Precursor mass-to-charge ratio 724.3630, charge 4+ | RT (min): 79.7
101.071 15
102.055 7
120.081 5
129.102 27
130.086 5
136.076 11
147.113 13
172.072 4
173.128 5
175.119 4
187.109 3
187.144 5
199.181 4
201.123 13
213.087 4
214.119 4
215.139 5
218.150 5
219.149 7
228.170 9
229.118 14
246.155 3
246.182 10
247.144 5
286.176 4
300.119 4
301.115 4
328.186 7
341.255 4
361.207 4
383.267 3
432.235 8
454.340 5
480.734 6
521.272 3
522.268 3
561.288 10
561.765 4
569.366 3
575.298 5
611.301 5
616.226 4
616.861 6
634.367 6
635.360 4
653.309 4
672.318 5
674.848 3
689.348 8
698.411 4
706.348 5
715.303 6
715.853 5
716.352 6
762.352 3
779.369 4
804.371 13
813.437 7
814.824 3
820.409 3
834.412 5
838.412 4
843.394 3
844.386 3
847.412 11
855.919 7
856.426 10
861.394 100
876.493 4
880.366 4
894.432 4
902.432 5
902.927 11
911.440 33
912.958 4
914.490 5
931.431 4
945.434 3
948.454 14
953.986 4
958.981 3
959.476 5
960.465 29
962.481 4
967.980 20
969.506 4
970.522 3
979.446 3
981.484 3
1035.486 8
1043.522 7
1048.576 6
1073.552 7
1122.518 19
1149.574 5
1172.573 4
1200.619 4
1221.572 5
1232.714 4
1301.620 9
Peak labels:
101.07  imm. Q
102.06  imm. E
129.10  y1-H2O
130.09  y1-NH3
136.08  imm. Y
147.11  y1
228.17  b2
246.18  y2
301.12  internal GDQ
341.26  b3
361.21  y3
454.34  b4
480.73  y9²⁺
521.27  internal KTYQ
522.27  b9²⁺
561.29  y5
569.37  b5
672.32  y6-NH3
689.35  y6
698.41  b6
706.35  b12-H2O²⁺
804.37  y7
813.44  b7
838.41  b14-H2O²⁺
843.39  y8-H2O
847.41  b14²⁺
861.39  y8
902.43  b15-H2O²⁺
902.93  b15-NH3²⁺
911.44  b15²⁺
914.49  b8
958.98  b16-H2O²⁺
959.48  b16-NH3²⁺
960.47  y9
967.98  b16²⁺
1043.52  b9
1073.55  y10
1172.57  b10
1301.62  b11
Likeliest peptide: VKLIDEDTEEEKTYQIVGDQEADVK - 99%
Modified residues: none; Chemical formula: C124H200N30O49; Error: +5.1 ppm; Explained intensity: 58%; Backbone bonds with an ion: 20 of 24; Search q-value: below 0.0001; Protein match: Transcription elongation factor GreA (greA, Q1MDR7); Protein positions: 92-116; Measured neutral mass: 2893.423 Da; Stretches of unproven order: V1-K2, K12-Y14, E21-A22
Probable co-eluting peptide: DIVSSGAM(+15.99)QIADAR, 2+, precursor 725.35. Ions: y1 175.12, b2 229.12, y2 246.16, b3 328.19, y9 948.45, y10 1035.49, y11 1122.52

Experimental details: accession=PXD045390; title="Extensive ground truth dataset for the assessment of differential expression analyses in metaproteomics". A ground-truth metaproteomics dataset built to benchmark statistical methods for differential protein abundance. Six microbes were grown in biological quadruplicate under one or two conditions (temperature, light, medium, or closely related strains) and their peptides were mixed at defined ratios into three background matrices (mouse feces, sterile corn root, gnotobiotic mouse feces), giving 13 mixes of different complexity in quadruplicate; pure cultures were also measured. The peptides result from digestion with trypsin. Instrument: Orbitrap Exploris 480, HCD.